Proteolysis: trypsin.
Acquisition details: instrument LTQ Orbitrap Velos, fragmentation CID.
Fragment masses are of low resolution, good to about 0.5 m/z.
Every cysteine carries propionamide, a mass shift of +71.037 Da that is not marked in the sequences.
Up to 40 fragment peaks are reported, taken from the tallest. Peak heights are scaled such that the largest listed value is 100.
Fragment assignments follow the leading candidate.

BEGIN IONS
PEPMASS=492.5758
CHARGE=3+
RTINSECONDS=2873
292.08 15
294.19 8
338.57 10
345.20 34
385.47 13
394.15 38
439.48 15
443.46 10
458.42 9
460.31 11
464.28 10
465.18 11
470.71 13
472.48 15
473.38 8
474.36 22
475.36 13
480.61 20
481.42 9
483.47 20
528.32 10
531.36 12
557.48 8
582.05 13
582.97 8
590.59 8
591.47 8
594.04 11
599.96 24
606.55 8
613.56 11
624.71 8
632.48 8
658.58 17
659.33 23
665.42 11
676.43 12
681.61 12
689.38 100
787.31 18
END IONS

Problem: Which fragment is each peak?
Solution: y6 689.38; y6(2+) 345.20; y10(2+) 624.71; b4 528.32; b5 659.33; b6 787.31; b6(2+) 394.15; b11(2+) 665.42

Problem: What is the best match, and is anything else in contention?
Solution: INWNMQPVSMQK [0.99]

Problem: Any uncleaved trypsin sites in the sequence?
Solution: No site was missed.

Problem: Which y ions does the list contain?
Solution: y6 and y10.